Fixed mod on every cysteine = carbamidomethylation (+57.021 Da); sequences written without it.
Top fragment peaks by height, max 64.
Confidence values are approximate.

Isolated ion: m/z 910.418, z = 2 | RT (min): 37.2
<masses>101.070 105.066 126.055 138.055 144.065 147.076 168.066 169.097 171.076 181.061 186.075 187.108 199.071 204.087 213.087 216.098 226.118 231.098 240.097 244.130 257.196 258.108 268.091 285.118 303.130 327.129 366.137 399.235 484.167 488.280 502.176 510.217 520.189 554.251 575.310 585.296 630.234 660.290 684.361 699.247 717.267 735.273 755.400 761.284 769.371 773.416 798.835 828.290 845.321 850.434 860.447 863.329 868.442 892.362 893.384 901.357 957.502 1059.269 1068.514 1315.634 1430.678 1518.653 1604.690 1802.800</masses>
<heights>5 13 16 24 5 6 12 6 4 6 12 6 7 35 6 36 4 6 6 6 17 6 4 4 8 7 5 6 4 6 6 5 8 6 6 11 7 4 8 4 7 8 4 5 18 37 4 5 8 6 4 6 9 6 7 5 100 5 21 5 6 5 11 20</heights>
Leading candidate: SQSSDTEQPSPTSGGGKVA
Estimated confidence: very strong, 99%
Modifications: none; Calculated mass: 1818.8232 Da; Intensity explained: 46%; Bond coverage: 10 of 18; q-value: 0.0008; Order not shown by the fragments: S1-Q2, T6-E7, P11-T12, G14-A19
Assigned peaks: 101.070: imm Q, 199.071: b2-NH3, 213.087: internal TE-H2O, 216.098: b2, 226.118: internal QP, 231.098: internal TE, 240.097: internal EQ-H2O, 258.108: internal EQ, 285.118: b3-H2O, 303.130: b3, 488.280: y6, 575.310: y7, 717.267: b7-H2O, 735.273: b7, 755.400: y9-H2O, 773.416: y9, 845.321: b8-H2O, 860.447: y10, 863.329: b8, 957.502: y11, 1068.514: y12-NH3, 1315.634: y14, 1430.678: y15

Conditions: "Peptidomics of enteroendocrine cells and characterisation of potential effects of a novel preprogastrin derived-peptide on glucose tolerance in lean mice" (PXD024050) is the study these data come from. The sample was prepared from Mus musculus. Digestion enzyme: none used. Tandem mass spectra were obtained on Q Exactive.